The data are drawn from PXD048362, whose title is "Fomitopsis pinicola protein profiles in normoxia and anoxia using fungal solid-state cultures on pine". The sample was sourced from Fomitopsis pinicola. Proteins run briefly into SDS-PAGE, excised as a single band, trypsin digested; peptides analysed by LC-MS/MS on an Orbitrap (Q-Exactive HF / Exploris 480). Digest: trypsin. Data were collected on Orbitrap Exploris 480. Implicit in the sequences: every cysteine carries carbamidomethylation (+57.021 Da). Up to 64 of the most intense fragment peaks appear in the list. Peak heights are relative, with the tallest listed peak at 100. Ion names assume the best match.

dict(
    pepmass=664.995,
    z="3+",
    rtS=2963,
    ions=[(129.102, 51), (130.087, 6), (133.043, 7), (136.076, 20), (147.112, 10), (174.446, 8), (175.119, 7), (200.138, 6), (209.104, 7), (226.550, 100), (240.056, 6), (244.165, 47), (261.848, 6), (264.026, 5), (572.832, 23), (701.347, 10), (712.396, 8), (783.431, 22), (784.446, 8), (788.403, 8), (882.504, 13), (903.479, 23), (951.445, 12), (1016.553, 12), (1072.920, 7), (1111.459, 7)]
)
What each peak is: [(129.10, "y1-H2O"), (130.09, "y1-NH3"), (133.04, "C(cam) immonium"), (136.08, "Y immonium"), (147.11, "y1"), (200.14, "b2"), (244.17, "y2"), (701.35, "y7"), (712.40, "b8"), (783.43, "b9"), (882.50, "b10"), (951.45, "y9"), (1111.46, "y10")]
Call: KAGGVVEAAVCYSGDVADPK
Match confidence: highly likely
Modifications: only the fixed ones; Elemental formula: C85H137N23O30S; Bond coverage: 8 of 19; Precursor neutral mass: 1991.963 Da